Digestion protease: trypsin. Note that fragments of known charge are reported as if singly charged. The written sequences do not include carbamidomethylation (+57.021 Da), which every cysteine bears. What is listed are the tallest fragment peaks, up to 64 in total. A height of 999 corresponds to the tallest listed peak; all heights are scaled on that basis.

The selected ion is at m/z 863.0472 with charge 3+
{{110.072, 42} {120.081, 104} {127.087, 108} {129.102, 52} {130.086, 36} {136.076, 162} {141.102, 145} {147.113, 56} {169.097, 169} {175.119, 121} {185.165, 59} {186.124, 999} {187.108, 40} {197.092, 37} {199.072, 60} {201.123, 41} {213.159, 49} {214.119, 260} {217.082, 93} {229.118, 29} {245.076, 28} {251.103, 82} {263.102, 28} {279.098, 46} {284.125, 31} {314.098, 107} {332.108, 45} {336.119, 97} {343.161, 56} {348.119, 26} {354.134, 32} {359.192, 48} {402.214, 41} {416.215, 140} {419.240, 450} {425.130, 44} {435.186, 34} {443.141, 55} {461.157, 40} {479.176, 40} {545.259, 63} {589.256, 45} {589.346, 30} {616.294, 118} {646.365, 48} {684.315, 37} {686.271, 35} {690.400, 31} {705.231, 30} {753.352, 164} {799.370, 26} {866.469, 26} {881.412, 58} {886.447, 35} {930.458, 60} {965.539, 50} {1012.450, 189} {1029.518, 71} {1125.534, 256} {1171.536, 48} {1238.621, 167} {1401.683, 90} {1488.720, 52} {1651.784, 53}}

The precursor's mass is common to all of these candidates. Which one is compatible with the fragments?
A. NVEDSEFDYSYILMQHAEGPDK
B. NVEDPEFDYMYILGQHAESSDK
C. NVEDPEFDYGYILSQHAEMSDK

A, peptide NVEDSEFDYSYILMQHAEGPDK. Matches among the b and y ions: 15 for A, 3 for B and 3 for C.

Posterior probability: 99%
Peak annotations: 186.12 (a2), 214.12 (b2), 1125.53 (y10), 1012.45 (y9), 1238.62 (y11), 753.35 (y7), 136.08 (imm(Y)), 416.22 (y4), 616.29 (y6), 314.10 (int EDS-H2O), 120.08 (imm(F)), 217.08 (int SE), 1401.68 (y12), 251.10 (int YS), 545.26 (y5), 199.07 (int SE-H2O), 881.41 (y8), 147.11 (y1), 343.16 (b3), 1651.78 (y14), 1488.72 (y13), 129.10 (y1-H2O), 359.19 (y3), 279.10 (int DY), 332.11 (int EDS), 110.07 (imm(H)), 201.12 (int VE-CO), 479.18 (int DSEF), 197.09 (b2-NH3), 130.09 (y1-NH3), 284.13 (int EGP), 229.12 (int VE), 245.08 (int ED), 263.10 (int FD)